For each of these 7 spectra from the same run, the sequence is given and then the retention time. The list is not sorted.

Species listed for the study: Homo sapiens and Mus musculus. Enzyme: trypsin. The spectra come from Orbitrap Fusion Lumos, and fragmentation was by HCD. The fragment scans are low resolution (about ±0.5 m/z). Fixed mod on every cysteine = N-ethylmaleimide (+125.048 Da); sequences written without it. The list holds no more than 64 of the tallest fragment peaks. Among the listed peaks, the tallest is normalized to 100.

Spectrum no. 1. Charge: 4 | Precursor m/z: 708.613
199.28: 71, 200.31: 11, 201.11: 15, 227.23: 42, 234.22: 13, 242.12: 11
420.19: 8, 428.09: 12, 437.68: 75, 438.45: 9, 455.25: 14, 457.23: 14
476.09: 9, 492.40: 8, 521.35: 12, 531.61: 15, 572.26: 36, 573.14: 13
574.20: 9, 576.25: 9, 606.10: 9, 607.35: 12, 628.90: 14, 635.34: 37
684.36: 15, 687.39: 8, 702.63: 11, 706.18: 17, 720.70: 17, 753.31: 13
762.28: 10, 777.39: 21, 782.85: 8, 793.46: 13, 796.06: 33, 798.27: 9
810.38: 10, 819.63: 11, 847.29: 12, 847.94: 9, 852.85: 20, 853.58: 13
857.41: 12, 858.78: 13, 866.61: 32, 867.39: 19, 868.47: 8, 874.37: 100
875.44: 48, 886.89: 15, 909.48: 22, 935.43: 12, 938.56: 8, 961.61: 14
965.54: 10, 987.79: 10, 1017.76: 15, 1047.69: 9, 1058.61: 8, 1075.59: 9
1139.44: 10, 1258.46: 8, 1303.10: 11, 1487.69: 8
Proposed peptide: LICCDILDVLDKHLIPAANTGESK (confidence 99%)
Ions assigned:
- y9+, 874.37
- y9++, 437.68
- a2+, 199.28
- y9+ 13C, 875.44
- b2+, 227.23
- y6+, 635.34
- b13++, 866.61
- y8+, 777.39
- y19++, 1017.76
- b3+, 455.25
- y2+, 234.22
- y16++, 847.29
- y5+, 521.35
- y9-NH3+ or b13-H2O++, 857.41
- y22++, 1303.10
- b8+, 1139.44
- b5+ or b12++, 798.27
- y4+, 420.19
Elution time: 121.6 minutes

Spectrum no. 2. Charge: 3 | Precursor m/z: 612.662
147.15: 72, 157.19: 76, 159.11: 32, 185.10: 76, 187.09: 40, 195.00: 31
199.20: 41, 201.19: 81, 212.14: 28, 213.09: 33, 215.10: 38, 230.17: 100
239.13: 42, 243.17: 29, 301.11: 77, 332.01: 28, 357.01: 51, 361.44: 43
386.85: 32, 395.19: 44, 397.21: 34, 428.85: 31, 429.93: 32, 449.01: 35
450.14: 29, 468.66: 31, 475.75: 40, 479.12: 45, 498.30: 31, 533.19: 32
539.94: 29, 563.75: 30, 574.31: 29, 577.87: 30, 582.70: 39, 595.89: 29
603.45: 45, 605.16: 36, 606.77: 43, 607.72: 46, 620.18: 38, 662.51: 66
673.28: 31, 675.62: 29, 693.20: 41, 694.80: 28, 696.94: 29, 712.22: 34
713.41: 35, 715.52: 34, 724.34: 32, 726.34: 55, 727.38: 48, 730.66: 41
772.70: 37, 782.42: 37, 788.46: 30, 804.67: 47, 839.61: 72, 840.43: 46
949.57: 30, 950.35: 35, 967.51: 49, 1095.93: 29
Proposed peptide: TQAIVCQQLDLTHLK (confidence 99%)
Ions assigned:
- b2+, 230.17
- b3+, 301.11
- y1+, 147.15
- y7+, 839.61
- y10++, 662.51
- y6+, 726.34
- y8+, 967.51
- y7+ 13C, 840.43
- precursor-H2O+++, 606.77
- y3+, 397.21
- y11++, 712.22
- y4+, 498.30
- y2-NH3+, 243.17
- b2-H2O+, 212.14
Elution time: 86.0 minutes

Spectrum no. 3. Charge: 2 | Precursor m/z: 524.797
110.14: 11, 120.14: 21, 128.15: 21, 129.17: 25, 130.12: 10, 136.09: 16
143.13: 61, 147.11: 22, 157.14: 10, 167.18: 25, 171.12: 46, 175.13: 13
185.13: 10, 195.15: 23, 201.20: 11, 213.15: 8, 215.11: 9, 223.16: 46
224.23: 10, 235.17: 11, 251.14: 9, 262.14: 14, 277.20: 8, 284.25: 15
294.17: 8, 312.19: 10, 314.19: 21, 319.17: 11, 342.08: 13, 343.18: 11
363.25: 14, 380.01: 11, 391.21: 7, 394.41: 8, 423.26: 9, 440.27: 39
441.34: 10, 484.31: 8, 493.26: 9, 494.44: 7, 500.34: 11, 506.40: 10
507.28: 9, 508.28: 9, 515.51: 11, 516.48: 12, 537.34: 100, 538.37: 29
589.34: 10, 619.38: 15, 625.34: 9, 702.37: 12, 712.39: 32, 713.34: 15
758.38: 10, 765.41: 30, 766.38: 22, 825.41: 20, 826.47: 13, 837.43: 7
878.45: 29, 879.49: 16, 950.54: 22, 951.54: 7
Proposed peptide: AVLCPPPVK (confidence 99%)
Ions assigned:
- y5+, 537.34
- a2+, 143.13
- b2+, 171.12
- y4+, 440.27
- y6+, 765.41
- y7+, 878.45
- y5+ 13C, 538.37
- y1-H2O+, 129.17
- y1+, 147.11
- y7+ 13C, 879.49
- b3+, 284.25
- y4+ 13C, 441.34
- y4-NH3+, 423.26
- a4+, 484.31
Elution time: 56.2 minutes

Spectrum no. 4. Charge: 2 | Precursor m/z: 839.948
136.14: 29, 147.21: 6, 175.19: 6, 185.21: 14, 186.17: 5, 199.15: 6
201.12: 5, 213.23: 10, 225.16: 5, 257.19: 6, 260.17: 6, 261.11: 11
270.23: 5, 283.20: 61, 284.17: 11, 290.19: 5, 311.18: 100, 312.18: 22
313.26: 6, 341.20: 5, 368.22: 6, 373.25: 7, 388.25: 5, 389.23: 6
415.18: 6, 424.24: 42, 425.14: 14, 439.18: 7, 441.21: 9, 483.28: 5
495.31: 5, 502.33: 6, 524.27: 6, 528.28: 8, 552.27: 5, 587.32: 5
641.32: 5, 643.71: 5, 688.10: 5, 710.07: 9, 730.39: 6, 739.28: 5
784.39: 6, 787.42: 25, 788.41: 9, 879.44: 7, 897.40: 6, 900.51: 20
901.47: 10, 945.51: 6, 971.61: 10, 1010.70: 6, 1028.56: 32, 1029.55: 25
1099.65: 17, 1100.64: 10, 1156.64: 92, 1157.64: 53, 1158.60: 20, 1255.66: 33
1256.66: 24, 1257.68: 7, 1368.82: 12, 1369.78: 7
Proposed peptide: YFLVGAGAIGCELLK (confidence 99%)
Ions assigned:
- b2+, 311.18
- y11+, 1156.64
- a2+, 283.20
- y11+ 13C, 1157.64
- b3+, 424.24
- y12+, 1255.66
- y9+, 1028.56
- y6+, 787.42
- y9+ 13C, 1029.55
- y12+ 13C, 1256.66
- y7+, 900.51
- y10+, 1099.65
- b3+ 13C, 425.14
- y13+, 1368.82
- y8+, 971.61
- y7+ 13C, 901.47
- y10+ 13C, 1100.64
- y6+ 13C, 788.41
- y13+ 13C, 1369.78
- y3+, 373.25
- y1+, 147.21
- y4+, 502.33
- y5+, 730.39
- y9-H2O+, 1010.70
- y2+, 260.17
- a4+, 495.31
- a5+, 552.27
Elution time: 111.5 minutes

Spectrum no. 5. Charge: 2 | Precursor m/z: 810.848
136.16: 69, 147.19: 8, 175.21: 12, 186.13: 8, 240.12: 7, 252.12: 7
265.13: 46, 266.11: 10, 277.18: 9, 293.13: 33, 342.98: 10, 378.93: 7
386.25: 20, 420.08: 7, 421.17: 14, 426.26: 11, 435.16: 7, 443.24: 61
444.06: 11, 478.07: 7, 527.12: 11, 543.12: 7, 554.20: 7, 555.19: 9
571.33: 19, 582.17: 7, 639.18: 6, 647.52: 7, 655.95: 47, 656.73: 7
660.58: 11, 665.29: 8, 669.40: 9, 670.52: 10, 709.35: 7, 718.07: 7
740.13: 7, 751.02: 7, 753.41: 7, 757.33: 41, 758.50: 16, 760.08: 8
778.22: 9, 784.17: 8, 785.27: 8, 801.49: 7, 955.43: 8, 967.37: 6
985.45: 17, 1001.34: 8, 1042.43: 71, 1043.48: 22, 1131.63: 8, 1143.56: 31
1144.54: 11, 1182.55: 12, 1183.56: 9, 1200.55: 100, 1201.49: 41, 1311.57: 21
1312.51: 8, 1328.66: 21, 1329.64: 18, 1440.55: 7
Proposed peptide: YEQGTGCWQGPNR (confidence 99%)
Ions assigned:
- y10+, 1200.55
- y8+, 1042.43
- y4+, 443.24
- y11-H2O++, 655.95
- a2+, 265.13
- y6+, 757.33
- y10+ 13C, 1201.49
- b2+, 293.13
- y9+, 1143.56
- y8+ 13C, 1043.48
- y11+, 1328.66
- y11-NH3+, 1311.57
- y3+, 386.25
- y5+, 571.33
- y11+ 13C, 1329.64
- y7+, 985.45
- y6+ 13C, 758.50
- b3+, 421.17
- y10-H2O+, 1182.55
- y1+, 175.21
- y4-NH3+, 426.26
- y9+ 13C, 1144.54
- y4+ 13C, 444.06
- y11++, 665.29
- y11-NH3+ 13C, 1312.51
- y5-NH3+, 554.20
- y12-NH3+, 1440.55
- b4+, 478.07
- y7-H2O+, 967.37
Elution time: 40.0 minutes

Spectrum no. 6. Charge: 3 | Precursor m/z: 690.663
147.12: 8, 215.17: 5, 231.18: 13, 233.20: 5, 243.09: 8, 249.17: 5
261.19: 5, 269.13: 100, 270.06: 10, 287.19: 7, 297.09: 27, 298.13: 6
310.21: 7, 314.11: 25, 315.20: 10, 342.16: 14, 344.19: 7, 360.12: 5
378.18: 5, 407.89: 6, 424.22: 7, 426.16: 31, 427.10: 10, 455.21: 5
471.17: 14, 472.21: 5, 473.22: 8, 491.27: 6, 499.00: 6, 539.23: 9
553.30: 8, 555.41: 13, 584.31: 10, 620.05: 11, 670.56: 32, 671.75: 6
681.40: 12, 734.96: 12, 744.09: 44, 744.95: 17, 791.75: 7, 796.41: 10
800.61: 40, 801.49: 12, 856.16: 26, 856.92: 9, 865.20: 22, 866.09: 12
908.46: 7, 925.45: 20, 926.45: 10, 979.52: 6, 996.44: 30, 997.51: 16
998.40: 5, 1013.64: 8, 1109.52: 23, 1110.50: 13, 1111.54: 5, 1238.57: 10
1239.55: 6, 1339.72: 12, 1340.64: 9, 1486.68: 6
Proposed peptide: CLELFTELAEDKENYK (confidence 99%)
Ions assigned:
- y12++, 744.09
- y13++, 800.61
- y11++, 670.56
- y8+, 996.44
- y14-H2O++, 856.16
- a2+, 314.11
- y9+, 1109.52
- y14++, 865.20
- y7+, 925.45
- y8+ 13C, 997.51
- b3+, 471.17
- b2+, 342.16
- y9+ 13C, 1110.50
- y9++, 555.41
- y5+, 681.40
- y12-H2O++, 734.96
- y11+, 1339.72
- y10++, 620.05
- y7+ 13C, 926.45
- b4+, 584.31
- y6+, 796.41
- y10+, 1238.57
- y11+ 13C, 1340.64
- y4+, 553.30
- y1+, 147.12
- y3+, 424.22
- y2+, 310.21
- y7-NH3+, 908.46
- y10+ 13C, 1239.55
- y8-NH3+, 979.52
- y12+, 1486.68
- y8++, 499.00
- b3+ 13C, 472.21
Elution time: 119.3 minutes

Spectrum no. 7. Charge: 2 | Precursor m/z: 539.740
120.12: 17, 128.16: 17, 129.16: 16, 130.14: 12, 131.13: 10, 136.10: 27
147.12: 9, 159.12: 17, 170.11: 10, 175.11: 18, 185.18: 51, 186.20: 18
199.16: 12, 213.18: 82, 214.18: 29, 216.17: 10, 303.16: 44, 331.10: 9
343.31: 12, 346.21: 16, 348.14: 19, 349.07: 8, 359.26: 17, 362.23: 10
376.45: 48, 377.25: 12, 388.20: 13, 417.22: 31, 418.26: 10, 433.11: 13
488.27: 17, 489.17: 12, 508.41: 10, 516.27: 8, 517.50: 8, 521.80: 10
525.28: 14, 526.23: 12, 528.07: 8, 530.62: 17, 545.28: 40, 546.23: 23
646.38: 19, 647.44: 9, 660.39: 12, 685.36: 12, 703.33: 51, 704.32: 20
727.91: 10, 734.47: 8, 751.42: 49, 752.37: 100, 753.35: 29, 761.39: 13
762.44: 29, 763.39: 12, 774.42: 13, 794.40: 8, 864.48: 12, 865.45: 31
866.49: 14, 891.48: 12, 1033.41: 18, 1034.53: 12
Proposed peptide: CFGTGAAGNR (confidence 99%)
Ions assigned:
- y8+, 703.33
- y6+, 545.28
- y4+, 417.22
- y8+ 13C, 704.32
- a2+, 348.14
- y7+, 646.38
- y1+, 175.11
- y5+, 488.27
- precursor-H2O++, 530.62
- imm F, 120.12
- y3+, 346.21
- b3+, 433.11
- y8-H2O+, 685.36
- y4+ 13C, 418.26
- y7+ 13C, 647.44
- b4-H2O+, 516.27
Elution time: 47.4 minutes